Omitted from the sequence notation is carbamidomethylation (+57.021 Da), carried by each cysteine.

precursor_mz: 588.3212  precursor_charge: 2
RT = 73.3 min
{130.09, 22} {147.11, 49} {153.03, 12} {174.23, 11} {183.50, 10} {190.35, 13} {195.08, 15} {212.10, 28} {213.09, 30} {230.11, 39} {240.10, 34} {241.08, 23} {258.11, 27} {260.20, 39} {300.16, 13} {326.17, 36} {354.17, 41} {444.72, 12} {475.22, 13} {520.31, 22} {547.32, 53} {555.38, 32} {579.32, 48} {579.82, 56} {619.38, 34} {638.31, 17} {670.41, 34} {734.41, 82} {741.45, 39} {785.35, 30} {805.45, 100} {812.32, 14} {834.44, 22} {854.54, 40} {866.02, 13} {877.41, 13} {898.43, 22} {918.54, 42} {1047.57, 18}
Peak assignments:
* 130.09 = y1-NH3
* 147.11 = y1
* 230.11 = a2
* 240.10 = b2-H2O
* 241.08 = b2-NH3
* 258.11 = b2
* 260.20 = y2
* 300.16 = internal LAD
* 354.17 = b3-NH3
* 475.22 = internal DVM(ox)L
* 520.31 = y4
* 579.32 = precursor-H2O 2+
* 579.82 = precursor-H2O 2+ iso1
* 619.38 = y5
* 638.31 = b6-H2O
* 670.41 = y6-CH4SO
* 734.41 = y6
* 741.45 = y7-CH4SO
* 785.35 = b7-H2O
* 805.45 = y7
* 854.54 = y8-CH4SO
* 898.43 = b8-H2O
* 918.54 = y8
* 1047.57 = y9
Assignment: QELADVM(ox)LIK [near certain, 99%]
Modifications: oxidation on M7; Molecular formula: C51H90N12O17S; Bonds covered: 8 of 9; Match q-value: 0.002; Organism: Hypsibius exemplaris; Precursor neutral mass: 1174.628 Da; Residues the ladder does not order: M7-L8

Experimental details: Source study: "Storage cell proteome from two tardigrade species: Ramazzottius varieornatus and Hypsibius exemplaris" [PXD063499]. Species listed for the study: Ramazzottius varieornatus and Hypsibius exemplaris. Conditions of this sample: material: storage cells; treatment: starved 48 h. Digestion was done with trypsin. The fragmentation method was HCD, and the measurements were made on Orbitrap Exploris 480.